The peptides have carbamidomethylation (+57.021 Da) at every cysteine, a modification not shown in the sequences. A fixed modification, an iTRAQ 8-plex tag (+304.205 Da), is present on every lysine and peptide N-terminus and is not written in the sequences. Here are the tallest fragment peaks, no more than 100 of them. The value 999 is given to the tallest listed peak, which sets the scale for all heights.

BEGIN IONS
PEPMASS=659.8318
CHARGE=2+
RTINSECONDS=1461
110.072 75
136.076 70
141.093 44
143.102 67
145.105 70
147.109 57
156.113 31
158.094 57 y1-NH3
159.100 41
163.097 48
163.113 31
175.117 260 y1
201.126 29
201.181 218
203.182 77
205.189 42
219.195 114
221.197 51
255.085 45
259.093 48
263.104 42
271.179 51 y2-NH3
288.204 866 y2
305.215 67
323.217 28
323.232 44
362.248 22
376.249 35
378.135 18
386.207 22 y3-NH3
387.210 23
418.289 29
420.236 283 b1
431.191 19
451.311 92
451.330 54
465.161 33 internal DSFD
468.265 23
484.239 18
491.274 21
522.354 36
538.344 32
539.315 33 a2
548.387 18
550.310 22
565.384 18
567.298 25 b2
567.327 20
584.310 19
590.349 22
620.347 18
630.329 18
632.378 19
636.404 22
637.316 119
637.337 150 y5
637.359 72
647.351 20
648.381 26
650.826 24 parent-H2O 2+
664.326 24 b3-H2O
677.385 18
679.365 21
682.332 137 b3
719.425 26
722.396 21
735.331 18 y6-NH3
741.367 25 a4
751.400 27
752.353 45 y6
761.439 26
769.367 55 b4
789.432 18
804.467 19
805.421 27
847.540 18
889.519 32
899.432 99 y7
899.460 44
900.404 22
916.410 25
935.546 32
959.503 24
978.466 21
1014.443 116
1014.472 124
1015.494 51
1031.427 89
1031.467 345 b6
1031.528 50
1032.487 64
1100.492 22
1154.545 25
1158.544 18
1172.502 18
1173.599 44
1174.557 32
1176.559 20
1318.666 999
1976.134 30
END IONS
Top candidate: DFDSFDLR 0.99
Modified residues: only the fixed ones; Formula: C52[13C]7H87N14[15N]O19; Theoretical neutral mass: 1317.6508 Da; Intensity explained: 37%; Bonds covered: 6 of 7; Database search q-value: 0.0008; From protein: Dual specificity protein phosphatase 4 (Ahy_A09g042676, A0A445BGJ5); Location: 161-168; Organism: Arachis hypogaea; Observed mass: 1317.649 Da; Order taken from the database: F5-D6

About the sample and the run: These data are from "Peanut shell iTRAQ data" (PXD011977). The analysed material came from Arachis hypogaea. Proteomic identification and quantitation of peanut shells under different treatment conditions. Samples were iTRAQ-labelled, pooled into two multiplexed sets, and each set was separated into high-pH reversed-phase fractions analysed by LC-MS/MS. Sample details: run type: fraction series; material: shell; extract: high-pH reversed-phase peptide fraction; itraq channels: mixed treatment conditions. Digested with trypsin. Mass spectrometer used: TripleTOF 5600.